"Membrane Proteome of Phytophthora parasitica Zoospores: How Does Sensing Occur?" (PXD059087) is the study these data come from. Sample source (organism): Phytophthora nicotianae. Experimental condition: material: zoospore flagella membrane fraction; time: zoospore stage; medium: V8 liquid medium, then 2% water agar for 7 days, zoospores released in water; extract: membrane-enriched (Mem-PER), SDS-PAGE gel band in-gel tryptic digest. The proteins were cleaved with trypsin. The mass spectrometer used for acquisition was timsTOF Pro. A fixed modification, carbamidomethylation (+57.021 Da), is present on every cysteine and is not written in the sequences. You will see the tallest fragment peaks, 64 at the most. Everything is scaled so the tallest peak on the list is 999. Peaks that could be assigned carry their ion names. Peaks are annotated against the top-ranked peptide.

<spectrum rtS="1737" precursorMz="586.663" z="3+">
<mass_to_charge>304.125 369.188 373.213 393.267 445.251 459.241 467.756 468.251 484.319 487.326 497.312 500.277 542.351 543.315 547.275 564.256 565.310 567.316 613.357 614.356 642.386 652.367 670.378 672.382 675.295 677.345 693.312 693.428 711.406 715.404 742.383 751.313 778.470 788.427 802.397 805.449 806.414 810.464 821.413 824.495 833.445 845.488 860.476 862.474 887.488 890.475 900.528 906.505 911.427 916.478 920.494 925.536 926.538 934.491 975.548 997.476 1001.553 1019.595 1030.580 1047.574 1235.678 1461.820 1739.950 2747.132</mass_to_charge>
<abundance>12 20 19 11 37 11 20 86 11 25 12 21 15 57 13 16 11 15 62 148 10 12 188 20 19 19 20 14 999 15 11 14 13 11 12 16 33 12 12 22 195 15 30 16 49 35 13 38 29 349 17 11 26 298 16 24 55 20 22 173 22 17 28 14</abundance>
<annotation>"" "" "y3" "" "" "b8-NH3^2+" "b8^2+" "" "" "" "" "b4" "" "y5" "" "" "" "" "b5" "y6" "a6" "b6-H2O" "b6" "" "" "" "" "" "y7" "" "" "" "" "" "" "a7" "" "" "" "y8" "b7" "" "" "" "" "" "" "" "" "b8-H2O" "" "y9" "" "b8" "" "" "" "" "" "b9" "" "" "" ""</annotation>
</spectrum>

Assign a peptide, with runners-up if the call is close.
1. KIEELGYTLPAVAEPK (prob. 0.99)